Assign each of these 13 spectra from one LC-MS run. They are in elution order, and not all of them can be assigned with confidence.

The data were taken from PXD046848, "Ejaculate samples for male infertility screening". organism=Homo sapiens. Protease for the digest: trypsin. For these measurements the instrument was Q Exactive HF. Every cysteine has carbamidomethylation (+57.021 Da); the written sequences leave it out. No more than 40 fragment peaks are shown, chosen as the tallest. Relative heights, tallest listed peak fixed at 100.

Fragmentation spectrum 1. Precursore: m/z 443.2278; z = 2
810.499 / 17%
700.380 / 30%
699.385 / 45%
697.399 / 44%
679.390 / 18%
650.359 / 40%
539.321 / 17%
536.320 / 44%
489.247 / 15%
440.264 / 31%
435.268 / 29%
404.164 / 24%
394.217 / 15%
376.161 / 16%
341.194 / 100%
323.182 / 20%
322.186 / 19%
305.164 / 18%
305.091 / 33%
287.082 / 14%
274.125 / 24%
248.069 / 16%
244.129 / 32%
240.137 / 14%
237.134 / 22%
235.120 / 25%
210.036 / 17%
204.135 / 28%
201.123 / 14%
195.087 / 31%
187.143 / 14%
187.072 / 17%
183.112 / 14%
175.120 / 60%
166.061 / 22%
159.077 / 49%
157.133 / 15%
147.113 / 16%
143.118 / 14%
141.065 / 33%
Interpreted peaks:
159.077  a2
175.120  y1
187.072  b2
305.164  y2-NH3
322.186  y2
341.194  y5-H2O²⁺
435.268  y3
536.320  y4
699.385  y5
Top candidate: GEYTIFR, probable, 90%
PTMs: none
Elemental formula: C41H60N10O12
Intensity explained: 36%
Taxon: Homo sapiens
Neutral mass: 884.441 Da
Stretches of unproven order: G1-E2

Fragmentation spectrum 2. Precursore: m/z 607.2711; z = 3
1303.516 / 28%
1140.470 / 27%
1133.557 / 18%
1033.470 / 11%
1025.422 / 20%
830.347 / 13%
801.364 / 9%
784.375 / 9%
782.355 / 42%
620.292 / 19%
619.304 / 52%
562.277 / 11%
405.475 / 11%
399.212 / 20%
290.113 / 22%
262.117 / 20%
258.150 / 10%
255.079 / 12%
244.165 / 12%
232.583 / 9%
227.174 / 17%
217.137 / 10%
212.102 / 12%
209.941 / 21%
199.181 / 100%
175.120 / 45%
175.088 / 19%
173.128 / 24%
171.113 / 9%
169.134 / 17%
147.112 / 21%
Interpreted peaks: no ion series assigned
Top candidate: unknown
Neutral mass: 1818.791 Da

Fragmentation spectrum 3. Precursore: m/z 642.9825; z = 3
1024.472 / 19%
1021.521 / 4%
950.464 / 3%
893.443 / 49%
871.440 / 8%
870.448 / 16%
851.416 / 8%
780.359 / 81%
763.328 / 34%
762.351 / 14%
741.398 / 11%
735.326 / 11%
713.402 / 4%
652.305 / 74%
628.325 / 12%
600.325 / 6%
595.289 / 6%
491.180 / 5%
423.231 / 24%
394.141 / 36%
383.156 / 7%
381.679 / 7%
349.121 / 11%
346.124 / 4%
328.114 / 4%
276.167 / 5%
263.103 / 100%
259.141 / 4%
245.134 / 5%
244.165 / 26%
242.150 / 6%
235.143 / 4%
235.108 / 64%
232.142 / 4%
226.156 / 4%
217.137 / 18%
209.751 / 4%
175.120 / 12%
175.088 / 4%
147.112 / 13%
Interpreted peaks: no ion series assigned
Top candidate: unassigned
Neutral mass: 1925.926 Da

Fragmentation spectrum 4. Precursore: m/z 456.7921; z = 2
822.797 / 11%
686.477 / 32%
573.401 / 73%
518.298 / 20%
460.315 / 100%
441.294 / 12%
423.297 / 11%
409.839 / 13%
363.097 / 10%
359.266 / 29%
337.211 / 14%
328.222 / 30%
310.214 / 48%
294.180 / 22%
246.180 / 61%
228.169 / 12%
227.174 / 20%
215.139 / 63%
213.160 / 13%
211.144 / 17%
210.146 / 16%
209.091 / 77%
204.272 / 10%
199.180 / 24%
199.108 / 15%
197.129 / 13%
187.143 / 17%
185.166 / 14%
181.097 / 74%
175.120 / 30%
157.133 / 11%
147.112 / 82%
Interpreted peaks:
147.112  y1
185.166  internal-LV-CO
187.143  internal-LT-CO
197.129  internal-LT-H2O
199.108  a2
199.180  internal-LL-CO
209.091  b2-H2O
211.144  internal-PL
213.160  internal-LV
215.139  internal-LT
227.174  internal-LL
228.169  y2-H2O
246.180  y2
310.214  internal-LLT-H2O
328.222  internal-LLT
359.266  y3
460.315  y4
573.401  y5
686.477  y6
Top candidate: EPLLTLVK, secure, 98%
PTMs: none
Elemental formula: C43H77N9O12
Intensity explained: 75%
Taxon: Homo sapiens
Neutral mass: 911.570 Da
Stretches of unproven order: E1-P2

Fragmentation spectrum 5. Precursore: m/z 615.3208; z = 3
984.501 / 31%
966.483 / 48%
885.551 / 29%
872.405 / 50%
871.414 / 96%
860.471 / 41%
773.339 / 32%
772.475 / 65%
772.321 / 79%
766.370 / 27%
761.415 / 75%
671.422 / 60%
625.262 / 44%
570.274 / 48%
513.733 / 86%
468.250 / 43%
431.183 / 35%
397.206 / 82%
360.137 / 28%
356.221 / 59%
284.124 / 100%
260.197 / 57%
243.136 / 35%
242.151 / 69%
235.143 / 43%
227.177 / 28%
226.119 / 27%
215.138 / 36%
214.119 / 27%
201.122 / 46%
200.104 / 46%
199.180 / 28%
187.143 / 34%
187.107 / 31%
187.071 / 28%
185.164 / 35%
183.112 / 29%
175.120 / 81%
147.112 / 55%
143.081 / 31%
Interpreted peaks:
147.112  y1
200.104  internal-AGA
201.122  y2-NH3
431.183  internal-TEEA
625.262  b7
761.415  y7
860.471  y8
871.414  b9
966.483  b10-H2O
984.501  b10
Top candidate: NSSHAGAFVIVTEEAIAK, favoured, 65% or something unlisted, outside chance, 35%
Neutral mass: 1842.941 Da

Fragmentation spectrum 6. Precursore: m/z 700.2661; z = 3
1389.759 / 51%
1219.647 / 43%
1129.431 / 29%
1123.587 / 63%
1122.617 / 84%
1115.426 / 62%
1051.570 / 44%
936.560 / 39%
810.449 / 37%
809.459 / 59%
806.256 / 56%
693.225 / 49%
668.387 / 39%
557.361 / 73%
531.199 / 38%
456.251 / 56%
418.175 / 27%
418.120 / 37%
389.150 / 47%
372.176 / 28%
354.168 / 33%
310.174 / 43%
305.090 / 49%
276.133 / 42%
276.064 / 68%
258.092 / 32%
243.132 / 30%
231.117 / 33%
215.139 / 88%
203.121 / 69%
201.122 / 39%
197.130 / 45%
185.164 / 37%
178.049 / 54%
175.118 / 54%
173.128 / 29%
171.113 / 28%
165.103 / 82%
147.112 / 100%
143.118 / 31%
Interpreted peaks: no ion series assigned
Top candidate: unknown
Neutral mass: 2097.776 Da

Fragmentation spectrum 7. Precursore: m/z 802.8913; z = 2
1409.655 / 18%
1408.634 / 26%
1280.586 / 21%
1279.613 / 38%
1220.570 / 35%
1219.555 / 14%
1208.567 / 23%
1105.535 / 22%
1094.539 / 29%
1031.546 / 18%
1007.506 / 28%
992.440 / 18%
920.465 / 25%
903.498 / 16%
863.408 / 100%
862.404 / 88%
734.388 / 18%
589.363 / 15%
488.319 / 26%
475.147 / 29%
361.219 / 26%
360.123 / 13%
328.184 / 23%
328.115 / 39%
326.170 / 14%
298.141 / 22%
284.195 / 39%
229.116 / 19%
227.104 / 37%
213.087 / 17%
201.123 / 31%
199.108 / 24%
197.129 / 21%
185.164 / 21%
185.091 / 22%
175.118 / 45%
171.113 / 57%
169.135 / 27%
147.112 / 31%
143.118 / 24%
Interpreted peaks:
169.135  a2
175.118  y1
197.129  b2
298.141  internal-PEA
326.170  b3
488.319  y4
734.388  y6
920.465  y7
1007.506  y8
1094.539  y9
1208.567  y10
1279.613  y11
1408.634  y12
Top candidate: VPEANSSWMDTVIR, secure, 99%
PTMs: none
Elemental formula: C69H109N19O23S
Intensity explained: 30%
Taxon: Homo sapiens
Neutral mass: 1603.768 Da
Stretches of unproven order: V1-P2, M9-D10, T11-I13
Probable co-eluting peptide: AVLVDLEPGTMDSVR, 2+, precursor 801.41. Ions: b2 171.113, b3 284.195, y3 361.219, y8 862.404, y11 1219.555

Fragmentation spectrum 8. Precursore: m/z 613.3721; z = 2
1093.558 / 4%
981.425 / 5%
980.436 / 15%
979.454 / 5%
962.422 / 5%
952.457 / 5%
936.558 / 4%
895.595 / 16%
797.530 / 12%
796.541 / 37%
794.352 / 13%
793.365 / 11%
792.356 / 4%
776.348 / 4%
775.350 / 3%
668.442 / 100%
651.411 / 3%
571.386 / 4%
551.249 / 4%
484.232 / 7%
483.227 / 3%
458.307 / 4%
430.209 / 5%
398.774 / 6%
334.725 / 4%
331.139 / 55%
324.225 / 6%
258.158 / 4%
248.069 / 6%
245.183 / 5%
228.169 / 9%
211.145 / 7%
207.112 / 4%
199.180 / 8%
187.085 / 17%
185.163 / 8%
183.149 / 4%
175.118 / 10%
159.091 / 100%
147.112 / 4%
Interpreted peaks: no ion series assigned
Top candidate: unassigned
Neutral mass: 1224.730 Da

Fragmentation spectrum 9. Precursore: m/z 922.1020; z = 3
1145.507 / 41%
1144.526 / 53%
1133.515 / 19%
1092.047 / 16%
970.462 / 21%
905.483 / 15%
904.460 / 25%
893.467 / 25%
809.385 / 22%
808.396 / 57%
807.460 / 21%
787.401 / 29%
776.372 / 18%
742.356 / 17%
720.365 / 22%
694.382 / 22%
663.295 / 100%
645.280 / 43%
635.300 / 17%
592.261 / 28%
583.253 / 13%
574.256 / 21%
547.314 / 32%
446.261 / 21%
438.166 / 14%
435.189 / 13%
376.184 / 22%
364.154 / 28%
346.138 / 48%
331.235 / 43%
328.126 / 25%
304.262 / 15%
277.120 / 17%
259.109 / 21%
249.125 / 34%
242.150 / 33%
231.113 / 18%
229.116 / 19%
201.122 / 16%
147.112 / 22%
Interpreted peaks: no ion series assigned
Top candidate: unknown
Neutral mass: 2763.284 Da

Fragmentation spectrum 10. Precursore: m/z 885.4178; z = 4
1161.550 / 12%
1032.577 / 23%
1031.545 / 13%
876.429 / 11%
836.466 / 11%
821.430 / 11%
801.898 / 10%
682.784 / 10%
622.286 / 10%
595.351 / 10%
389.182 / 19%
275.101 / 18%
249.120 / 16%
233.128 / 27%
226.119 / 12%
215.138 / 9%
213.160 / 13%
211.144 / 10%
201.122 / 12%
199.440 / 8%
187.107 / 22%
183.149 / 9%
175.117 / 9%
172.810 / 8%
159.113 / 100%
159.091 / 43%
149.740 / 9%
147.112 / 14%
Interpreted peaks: no ion series assigned
Top candidate: no confident match
Neutral mass: 3537.642 Da

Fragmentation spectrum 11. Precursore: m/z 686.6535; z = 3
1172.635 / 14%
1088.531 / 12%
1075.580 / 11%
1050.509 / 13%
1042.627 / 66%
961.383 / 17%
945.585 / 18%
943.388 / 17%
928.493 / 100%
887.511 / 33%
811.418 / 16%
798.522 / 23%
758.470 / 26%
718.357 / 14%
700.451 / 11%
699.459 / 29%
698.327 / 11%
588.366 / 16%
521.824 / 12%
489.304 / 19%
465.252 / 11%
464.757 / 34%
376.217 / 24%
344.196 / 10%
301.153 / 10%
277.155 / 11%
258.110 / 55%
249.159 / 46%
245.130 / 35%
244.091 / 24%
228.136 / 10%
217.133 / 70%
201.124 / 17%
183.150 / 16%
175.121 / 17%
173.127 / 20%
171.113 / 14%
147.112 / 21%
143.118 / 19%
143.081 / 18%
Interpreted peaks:
147.112  y1
249.159  a2
277.155  b2
1050.509  y8
Top candidate: YLDQMEDLYEDFHIVK, uncertain, 40% or something unlisted, uncertain, 60%
Neutral mass: 2056.939 Da

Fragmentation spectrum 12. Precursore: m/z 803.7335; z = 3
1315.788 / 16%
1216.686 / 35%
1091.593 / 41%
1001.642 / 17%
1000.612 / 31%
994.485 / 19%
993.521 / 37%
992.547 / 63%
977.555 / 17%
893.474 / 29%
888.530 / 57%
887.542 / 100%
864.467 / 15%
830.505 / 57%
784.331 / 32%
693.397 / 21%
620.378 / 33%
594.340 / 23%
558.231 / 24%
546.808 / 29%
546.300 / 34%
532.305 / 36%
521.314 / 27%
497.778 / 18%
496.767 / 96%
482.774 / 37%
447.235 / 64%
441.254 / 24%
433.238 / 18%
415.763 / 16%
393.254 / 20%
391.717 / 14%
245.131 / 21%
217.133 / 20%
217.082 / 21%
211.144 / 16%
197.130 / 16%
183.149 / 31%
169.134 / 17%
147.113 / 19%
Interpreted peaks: no ion series assigned
Top candidate: unassigned
Neutral mass: 2408.179 Da
Several fragments fit a peptide of similar m/z: VPFIHVGNQVVSELGPIVQFVK, 3+, precursor 802.79. Ions: y1 147.113, b2 197.130, b5 594.340, y5 620.378, b8 864.467, y9 1000.612, b10 1091.593, y11 1216.686

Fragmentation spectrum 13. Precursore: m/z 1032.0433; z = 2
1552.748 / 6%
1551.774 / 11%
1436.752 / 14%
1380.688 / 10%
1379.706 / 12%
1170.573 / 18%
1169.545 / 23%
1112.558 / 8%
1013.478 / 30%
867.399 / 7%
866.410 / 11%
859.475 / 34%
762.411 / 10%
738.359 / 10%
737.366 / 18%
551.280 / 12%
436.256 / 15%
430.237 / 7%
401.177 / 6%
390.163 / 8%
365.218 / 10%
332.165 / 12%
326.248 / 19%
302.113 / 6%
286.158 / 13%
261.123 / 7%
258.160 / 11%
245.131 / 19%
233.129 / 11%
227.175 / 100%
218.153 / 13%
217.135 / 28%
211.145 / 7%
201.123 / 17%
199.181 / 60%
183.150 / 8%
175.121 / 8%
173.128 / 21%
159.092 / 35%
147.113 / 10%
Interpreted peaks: no ion series assigned
Top candidate: none found
Neutral mass: 2062.072 Da